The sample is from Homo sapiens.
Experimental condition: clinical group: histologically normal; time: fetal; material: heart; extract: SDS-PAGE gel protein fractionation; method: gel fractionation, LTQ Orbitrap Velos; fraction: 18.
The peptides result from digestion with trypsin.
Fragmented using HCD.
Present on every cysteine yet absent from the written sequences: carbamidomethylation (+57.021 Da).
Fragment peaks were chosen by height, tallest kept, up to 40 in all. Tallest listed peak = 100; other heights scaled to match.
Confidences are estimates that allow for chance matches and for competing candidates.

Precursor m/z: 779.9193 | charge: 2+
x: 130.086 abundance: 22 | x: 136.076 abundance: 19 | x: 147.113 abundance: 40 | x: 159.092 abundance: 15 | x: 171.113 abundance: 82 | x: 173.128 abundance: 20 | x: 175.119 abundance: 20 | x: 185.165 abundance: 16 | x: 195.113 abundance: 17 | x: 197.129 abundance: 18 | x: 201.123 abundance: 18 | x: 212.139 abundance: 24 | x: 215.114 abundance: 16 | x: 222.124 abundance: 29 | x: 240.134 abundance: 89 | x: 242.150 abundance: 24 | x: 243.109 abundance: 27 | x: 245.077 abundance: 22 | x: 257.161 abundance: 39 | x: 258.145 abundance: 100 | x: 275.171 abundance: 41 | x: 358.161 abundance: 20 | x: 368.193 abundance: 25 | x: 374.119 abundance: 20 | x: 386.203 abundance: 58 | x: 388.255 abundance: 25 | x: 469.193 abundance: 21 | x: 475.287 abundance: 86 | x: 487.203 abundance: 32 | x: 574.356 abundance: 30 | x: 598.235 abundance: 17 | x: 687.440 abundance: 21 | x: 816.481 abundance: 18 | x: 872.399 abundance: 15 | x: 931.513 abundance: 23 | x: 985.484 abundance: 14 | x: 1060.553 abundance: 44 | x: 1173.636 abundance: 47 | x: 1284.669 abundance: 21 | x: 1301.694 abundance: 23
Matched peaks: 130.086: y1-NH3+, 147.113: y1+, 173.128: internal SL-CO, 201.123: internal SL, 240.134: b2-H2O+, 242.150: internal QL, 245.077: internal ED, 257.161: y2-H2O+, 258.145: b2+, 275.171: y2+, 358.161: internal LED, 368.193: b3-H2O+, 374.119: internal EDE, 386.203: b3+, 388.255: y3+, 475.287: y4+, 487.203: internal LEDE, 574.356: y5+, 687.440: y6+, 816.481: y7+, 872.399: b7+, 931.513: y8+, 985.484: b8+, 1060.553: y9+, 1173.636: y10+, 1284.669: b11+, 1301.694: y11+
Putative peptide: [+42.0106]-SKQLEDELVSLQK
Confidence: 0.99
PTMs: acetylation on the N-terminus
Formula: C67H115N17O25
Calculated mass: 1557.8250 Da
Protein: Tropomyosin alpha-1 chain (TPM1, P09493)
Position in protein: 36-48
Observed mass: 1557.824 Da
Residues the ladder does not order: S1-K2